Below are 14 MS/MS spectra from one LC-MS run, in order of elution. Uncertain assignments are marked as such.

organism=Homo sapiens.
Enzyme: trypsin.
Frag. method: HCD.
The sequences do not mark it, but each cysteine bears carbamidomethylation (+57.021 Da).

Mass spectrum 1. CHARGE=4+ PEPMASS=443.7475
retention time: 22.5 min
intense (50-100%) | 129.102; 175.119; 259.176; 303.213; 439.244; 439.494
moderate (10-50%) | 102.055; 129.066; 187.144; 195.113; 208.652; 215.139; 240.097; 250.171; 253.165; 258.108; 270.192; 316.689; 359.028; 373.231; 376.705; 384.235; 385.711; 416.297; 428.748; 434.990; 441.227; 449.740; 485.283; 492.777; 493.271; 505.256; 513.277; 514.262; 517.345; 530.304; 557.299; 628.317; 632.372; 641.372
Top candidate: LRNEKEQELDTLKR
ID confidence: 99%
Not ruled out: n/a
Molecular formula: C74H130N24O26 | Error: +1.2 ppm | Species: Homo sapiens
Assigned peaks:
175.119 y1
303.213 y2
416.297 y3
208.652 y3++
517.345 y4
259.176 y4++
632.372 y5
316.689 y5++
373.231 y6++
270.192 b2
384.235 b3
513.277 b4
641.372 b5
385.711 b6++
449.740 b7++
514.262 b8++
628.317 b10++
250.171 y4-H2O++
428.748 y7-H2O++
492.777 y8-H2O++
493.271 y8-NH3++
557.299 y9-H2O++
253.165 b2-NH3
376.705 b6-H2O++
441.227 b7-NH3++
505.256 b8-H2O++
485.283 a4
439.244 p-H2O++++
439.494 p-NH3++++
187.144 int(TL-CO)
215.139 int(TL)
240.097 int(EQ-H2O)
258.108 int(EQ)
102.055 imm(E)

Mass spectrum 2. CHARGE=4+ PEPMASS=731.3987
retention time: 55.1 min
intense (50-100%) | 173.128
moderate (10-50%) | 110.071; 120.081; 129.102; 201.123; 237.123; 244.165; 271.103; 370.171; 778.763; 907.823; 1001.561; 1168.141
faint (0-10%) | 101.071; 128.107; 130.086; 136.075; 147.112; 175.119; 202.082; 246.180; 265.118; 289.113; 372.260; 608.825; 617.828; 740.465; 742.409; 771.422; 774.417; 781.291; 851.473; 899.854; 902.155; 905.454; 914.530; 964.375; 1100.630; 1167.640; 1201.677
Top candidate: TVSNSVPGRPVSSLGPGQTVSSSGPTIKPK with an M+1 precursor
ID confidence: 90%
Not ruled out: n/a
Molecular formula: C125H213N37O43 | Species: Homo sapiens
Assigned peaks:
147.112 y1
244.165 y2
372.260 y3
740.465 y7
914.530 y9
1001.561 y10
1100.630 y11
1201.677 y12
742.409 y15++
1167.640 y24++
778.763 y24+++
907.823 y28+++
201.123 b2
129.102 y1-H2O
130.086 y1-NH3
173.128 a2
202.082 int(SN)
271.103 int(SNS-H2O)
289.113 int(SNS)
101.071 imm(Q)
1168.141 y24++ isotope

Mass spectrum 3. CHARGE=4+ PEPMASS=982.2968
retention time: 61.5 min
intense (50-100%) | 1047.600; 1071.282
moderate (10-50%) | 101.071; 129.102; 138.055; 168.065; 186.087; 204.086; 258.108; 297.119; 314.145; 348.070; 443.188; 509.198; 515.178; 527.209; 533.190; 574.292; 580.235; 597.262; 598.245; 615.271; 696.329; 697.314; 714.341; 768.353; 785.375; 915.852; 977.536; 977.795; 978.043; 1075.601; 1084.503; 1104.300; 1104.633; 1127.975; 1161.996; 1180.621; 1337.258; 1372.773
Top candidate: QGQETAVAPSLVAPALNKPKKPLTSSSAAPQRPISTQR with an M+1 precursor
ID confidence: 90%
Not ruled out: n/a
Molecular formula: C170H290N52O54 | Species: Homo sapiens
Assigned peaks:
1075.601 y20++
1337.258 y25++
1372.773 y26++
1047.600 y30+++
1071.282 y31+++
1104.300 y32+++
1127.975 y33+++
186.087 b2
314.145 b3
443.188 b4
615.271 b6
714.341 b7
785.375 b8
297.119 b3-NH3
527.209 b5-NH3
597.262 b6-H2O
598.245 b6-NH3
696.329 b7-H2O
697.314 b7-NH3
768.353 b8-NH3
1104.633 b22-H2O++
101.071 a1
977.536 p-H2O++++
977.795 p-NH3++++
258.108 int(QE)
978.043 p-NH3++++ isotope

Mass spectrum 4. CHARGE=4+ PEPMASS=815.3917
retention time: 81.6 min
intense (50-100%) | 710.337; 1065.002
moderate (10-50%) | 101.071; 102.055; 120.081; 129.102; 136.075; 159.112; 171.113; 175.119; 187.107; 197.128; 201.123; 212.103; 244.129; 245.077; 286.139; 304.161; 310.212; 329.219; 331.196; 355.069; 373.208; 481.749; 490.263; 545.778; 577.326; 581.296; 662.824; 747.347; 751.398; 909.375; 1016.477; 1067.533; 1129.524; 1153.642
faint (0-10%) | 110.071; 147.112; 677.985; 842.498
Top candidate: SVGLDEQSALEPPACEHLPRPPTETPCNR with an M+1 precursor
ID confidence: 60%
Not ruled out: something unlisted [40%]
Assigned peaks:
175.119 y1
662.824 y11++
1016.477 y17++
677.985 y17+++
1065.002 y18++
710.337 y18+++
187.107 b2
244.129 b3
1129.524 b11
159.112 a2
171.113 int(GL)
245.077 int(DE)
286.139 int(GLD)
101.071 imm(Q)
102.055 imm(E)
110.071 imm(H)

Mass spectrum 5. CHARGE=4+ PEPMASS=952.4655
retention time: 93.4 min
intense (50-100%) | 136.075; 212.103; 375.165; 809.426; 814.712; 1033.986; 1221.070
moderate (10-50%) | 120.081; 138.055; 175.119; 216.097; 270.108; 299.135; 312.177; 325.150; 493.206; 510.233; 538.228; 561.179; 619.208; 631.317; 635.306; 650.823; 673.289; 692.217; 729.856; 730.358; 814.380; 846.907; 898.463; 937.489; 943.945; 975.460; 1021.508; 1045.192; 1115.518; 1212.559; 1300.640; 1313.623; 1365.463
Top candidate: SQASGNQPPSILGQGGSAQNMGPRPGAPSQGLFGQPSSR with an M+1 precursor
ID confidence: 55%
Not ruled out: something unlisted [45%]
Assigned peaks:
175.119 y1
631.317 y6
898.463 y18++
1221.070 y25++
814.380 y25+++
1313.623 y27++
1045.192 y32+++
216.097 b2
673.289 b7
1212.559 y25-NH3++
270.108 b3-NH3
120.081 imm(F)
814.712 y25+++ isotope

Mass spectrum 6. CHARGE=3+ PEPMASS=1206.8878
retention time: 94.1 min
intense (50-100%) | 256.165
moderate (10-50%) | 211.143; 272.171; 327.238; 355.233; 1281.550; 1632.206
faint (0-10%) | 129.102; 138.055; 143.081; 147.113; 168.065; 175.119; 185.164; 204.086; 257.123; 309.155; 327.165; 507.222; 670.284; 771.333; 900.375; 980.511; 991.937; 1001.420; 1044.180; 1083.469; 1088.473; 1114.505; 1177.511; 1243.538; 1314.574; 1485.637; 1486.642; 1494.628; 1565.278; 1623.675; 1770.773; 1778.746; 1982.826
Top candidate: AALVPNEERPMGTGPDPDGLDGNAELTETYCAEK with an M+1 precursor
ID confidence: 90%
Not ruled out: n/a
Molecular formula: C151H237N41O58S2 | Species: Homo sapiens
Assigned peaks:
147.113 y1
507.222 y4
670.284 y5
771.333 y6
900.375 y7
1001.420 y8
1114.505 y9
1243.538 y10
1314.574 y11
1485.637 y13
1770.773 y16
991.937 y18++
1632.206 y30++
143.081 b2
256.165 b3
355.233 b4
980.511 b9
129.102 y1-H2O
1623.675 y30-NH3++
327.238 a4
1486.642 y13 isotope

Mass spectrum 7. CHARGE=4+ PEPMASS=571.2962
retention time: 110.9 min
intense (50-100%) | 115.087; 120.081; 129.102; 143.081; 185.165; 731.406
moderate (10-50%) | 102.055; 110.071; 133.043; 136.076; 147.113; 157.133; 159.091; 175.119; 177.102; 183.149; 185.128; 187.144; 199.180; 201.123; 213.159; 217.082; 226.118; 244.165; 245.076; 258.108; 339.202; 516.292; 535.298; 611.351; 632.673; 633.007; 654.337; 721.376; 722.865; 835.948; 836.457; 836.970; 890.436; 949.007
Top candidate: AADEPQLLHGAGICKWFNVR
ID confidence: 90%
Not ruled out: n/a
Molecular formula: C102H156N30O28S | Error: +5.7 ppm | Species: Homo sapiens
Assigned peaks:
175.119 y1
535.298 y4
721.376 y5
654.337 y11++
722.865 y12++
835.948 y14++
632.673 y16+++
143.081 b2
258.108 b3
115.087 a2
339.202 int(PQL)
102.055 imm(E)
110.071 imm(H)
120.081 imm(F)
133.043 imm(C(cam))
159.091 imm(W)
633.007 y16+++ isotope
836.457 y14++ isotope

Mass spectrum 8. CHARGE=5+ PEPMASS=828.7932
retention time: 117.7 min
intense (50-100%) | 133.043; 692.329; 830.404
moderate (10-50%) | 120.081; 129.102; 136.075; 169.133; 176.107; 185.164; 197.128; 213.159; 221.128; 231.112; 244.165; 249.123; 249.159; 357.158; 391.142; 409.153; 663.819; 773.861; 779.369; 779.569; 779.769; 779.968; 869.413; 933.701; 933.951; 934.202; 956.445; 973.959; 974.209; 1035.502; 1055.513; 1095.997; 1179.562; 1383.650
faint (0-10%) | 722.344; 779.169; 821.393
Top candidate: FTCPVCLEVYEKPVQVPCGHVFCSACLQECLKPK
ID confidence: 60%
Not ruled out: something unlisted [40%]
Assigned peaks:
244.165 y2
1095.997 y18++
779.169 y32^5
249.123 b2
409.153 b3
129.102 y1-H2O
231.112 b2-H2O
391.142 b3-H2O
221.128 a2
357.158 int(CPV)
120.081 imm(F)
133.043 imm(C(cam))
136.075 imm(Y)
779.369 y32^5 isotope
779.569 y32^5 2nd isotope
779.769 y32^5 3rd isotope

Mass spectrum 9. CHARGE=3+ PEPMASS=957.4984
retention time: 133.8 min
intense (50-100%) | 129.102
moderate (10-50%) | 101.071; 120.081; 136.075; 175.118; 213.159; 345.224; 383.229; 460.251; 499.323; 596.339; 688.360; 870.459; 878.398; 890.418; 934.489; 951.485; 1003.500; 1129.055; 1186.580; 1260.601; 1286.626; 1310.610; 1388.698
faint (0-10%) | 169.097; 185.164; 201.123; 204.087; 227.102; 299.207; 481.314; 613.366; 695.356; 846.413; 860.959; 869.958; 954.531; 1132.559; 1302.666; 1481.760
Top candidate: KGISLNPEQWSQLKEQISDIDDAVR with an M+1 precursor
ID confidence: 90%
Not ruled out: n/a
Molecular formula: C124H201N35O43 | Species: Homo sapiens
Assigned peaks:
175.118 y1
345.224 y3
460.251 y4
688.360 y6
890.418 y8
1003.500 y9
1260.601 y11
1388.698 y12
1129.055 y19++
299.207 b3
499.323 b5
613.366 b6
1481.760 b13
869.958 b15++
169.097 b2-NH3
481.314 b5-H2O
596.339 b6-NH3
860.959 b15-H2O++
951.485 p-NH3+++
201.123 int(IS)
227.102 int(PE)
101.071 imm(Q)
870.459 b15++ isotope

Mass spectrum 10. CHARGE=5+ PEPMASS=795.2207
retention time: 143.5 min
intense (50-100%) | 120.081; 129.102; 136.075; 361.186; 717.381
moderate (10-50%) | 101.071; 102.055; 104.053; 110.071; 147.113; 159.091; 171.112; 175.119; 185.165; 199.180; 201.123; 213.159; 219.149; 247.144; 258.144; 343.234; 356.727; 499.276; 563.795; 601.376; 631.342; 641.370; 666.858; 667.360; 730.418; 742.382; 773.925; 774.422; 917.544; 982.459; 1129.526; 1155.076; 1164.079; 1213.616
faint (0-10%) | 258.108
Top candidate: KRLDQVEQELNELRETEGGTVLTATTSELEAINKR with an M+1 precursor
ID confidence: 45%
Not ruled out: KRLDQVEQELN(+0.98)ELRETEGGTVLTATTSELEAINKR [45%]
A deamidated peptide is hard to tell from a heavier isotope of the unmodified one.
Species: Homo sapiens
Assigned peaks for the first candidate:
175.119 y1
601.376 y5
730.418 y6
631.342 y11++
666.858 y12++
717.381 y13++
773.925 y14++
641.370 b5
499.276 b8++
563.795 b9++
742.382 b19+++
1155.076 b20-NH3++
258.144 int(GTV)
101.071 imm(Q)
102.055 imm(E)
667.360 y12++ isotope
774.422 y14++ isotope

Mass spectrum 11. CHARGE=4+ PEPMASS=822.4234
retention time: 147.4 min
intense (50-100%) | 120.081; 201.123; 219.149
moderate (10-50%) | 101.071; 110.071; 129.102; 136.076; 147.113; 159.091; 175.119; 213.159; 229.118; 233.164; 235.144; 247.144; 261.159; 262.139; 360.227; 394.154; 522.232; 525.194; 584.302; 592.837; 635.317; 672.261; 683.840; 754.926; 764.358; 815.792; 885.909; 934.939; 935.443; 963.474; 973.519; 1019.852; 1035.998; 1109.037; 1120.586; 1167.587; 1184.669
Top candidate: DLAGCIHGLSNVKLNEHFLNTTDFLDTIK with an M+1 precursor
ID confidence: 55%
Not ruled out: something unlisted [45%]
Assigned peaks:
147.113 y1
1167.587 y10
584.302 y10++
1019.852 y27+++
229.118 b2
129.102 y1-H2O
201.123 a2
110.071 imm(H)
120.081 imm(F)

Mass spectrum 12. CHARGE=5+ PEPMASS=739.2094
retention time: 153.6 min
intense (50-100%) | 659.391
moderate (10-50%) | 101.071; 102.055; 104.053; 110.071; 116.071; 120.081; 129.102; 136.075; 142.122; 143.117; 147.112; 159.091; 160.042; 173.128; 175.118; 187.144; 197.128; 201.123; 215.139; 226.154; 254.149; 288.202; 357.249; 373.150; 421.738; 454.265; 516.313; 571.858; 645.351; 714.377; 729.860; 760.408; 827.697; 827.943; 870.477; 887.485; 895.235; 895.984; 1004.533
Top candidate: LTGIPKDLPETLNELHLDHNKIQAIELEDLLR with an M+1 precursor
ID confidence: 55%
Not ruled out: something unlisted [45%]
Assigned peaks:
175.118 y1
288.202 y2
516.313 y4
645.351 y5
887.485 y7
215.139 b2
197.128 b2-H2O
254.149 b3-H2O
187.144 a2
454.265 int(IPKD)
101.071 imm(Q)
102.055 imm(E)
110.071 imm(H)

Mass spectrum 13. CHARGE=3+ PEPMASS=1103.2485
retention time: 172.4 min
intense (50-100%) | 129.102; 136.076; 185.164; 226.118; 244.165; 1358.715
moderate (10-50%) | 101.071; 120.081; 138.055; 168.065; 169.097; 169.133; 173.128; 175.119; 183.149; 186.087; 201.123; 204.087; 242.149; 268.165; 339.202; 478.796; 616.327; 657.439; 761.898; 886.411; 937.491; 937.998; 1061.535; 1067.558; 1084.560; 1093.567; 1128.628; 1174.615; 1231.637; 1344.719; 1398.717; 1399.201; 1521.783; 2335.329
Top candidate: IVGNKWEAYLGLLQ(+0.98)AEYTEGDALDALGLKR
ID confidence: 85%
Not ruled out: IVGNKWEAYLGLLQAEYTEGDALDALGLKR with an M+1 precursor [5%]
A deamidated peptide is hard to tell from a heavier isotope of the unmodified one.
Molecular formula: C150H235N37O47 | Error: +3.0 ppm | Species: Homo sapiens
Assigned peaks for the first candidate:
175.119 y1
657.439 y6
478.796 y9++
1128.628 y11
1358.715 y13
1521.783 y14
1067.558 y20++
1398.717 y25++
1061.535 b9
1174.615 b10
1231.637 b11
616.327 b11++
1344.719 b12
185.164 a2
242.149 int(ALG)
136.076 imm(Y)

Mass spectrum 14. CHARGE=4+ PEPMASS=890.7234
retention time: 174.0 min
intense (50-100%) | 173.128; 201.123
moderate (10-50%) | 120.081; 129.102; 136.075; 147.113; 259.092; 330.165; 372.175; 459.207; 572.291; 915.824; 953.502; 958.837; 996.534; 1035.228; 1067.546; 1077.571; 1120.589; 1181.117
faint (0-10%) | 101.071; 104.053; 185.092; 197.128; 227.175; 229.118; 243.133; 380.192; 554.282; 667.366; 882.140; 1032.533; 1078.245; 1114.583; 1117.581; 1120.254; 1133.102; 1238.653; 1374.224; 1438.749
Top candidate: TVEELLETGLIQVATKEEELNAIRTENSSLTK with an M+1 precursor
ID confidence: 65%
Not ruled out: TVEELLETGLIQVATKEEELNAIRTEN(+0.98)SSLTK [15%]; TVEELLETGLIQVATKEEELN(+0.98)AIRTENSSLTK [10%]
Species: Homo sapiens
Assigned peaks for the first candidate:
147.113 y1
1067.546 y19++
1181.117 y21++
882.140 y24+++
915.824 y25+++
958.837 y26+++
996.534 y27+++
1120.254 y30+++
201.123 b2
330.165 b3
459.207 b4
572.291 b5
129.102 y1-H2O
554.282 b5-H2O
173.128 a2
227.175 int(LL)
229.118 int(VE)
243.133 int(EL)
259.092 int(EE)
372.175 int(EEL)
101.071 imm(Q)
1120.589 y30+++ isotope